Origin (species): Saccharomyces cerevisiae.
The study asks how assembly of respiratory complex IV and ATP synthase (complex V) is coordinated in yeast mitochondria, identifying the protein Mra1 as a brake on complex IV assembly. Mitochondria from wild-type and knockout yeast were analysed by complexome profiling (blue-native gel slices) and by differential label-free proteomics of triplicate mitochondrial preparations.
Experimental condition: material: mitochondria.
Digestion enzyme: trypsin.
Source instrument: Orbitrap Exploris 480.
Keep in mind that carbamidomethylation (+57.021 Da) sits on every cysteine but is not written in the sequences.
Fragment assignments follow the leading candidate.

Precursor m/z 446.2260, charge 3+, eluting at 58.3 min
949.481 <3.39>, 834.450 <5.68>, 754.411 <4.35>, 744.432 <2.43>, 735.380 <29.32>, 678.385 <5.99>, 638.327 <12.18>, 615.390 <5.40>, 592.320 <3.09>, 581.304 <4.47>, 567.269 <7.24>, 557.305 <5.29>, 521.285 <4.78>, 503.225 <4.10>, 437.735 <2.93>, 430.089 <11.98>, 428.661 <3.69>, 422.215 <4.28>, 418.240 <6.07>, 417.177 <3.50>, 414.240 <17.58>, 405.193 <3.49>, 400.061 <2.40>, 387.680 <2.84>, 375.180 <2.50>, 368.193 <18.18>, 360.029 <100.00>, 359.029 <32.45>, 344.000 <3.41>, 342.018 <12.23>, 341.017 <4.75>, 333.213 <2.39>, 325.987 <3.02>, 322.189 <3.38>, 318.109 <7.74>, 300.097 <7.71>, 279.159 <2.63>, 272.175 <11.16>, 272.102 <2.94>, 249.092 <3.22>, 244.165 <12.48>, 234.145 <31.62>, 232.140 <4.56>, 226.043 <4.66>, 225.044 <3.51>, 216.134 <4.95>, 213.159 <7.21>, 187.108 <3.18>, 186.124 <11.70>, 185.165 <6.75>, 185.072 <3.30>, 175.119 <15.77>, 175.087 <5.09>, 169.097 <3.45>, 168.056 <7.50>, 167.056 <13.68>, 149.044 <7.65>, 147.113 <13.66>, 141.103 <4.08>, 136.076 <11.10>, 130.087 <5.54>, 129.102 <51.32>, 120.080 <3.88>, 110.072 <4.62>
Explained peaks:
175.12  y1 +R
418.24  y3 +KD
581.30  y4 +Y
638.33  y5 +G
735.38  y6 +P
368.19  y6++
834.45  y7 +V
949.48  y8 +D
186.12  b2 +GK
503.23  b4 +W(ox)D
567.27  y9-H2O++
169.10  b2-NH3
417.18  int. W(ox)DV
136.08  imm Y
Proposed peptide: GKW(ox)DVPGYKDR (fairly high)
Modified residues: oxidation on W3
Precursor error: -0.7 ppm
Taxon: Saccharomyces cerevisiae
Observed mass: 1335.656 Da
Stretches of unproven order: G1-K2, K9-D10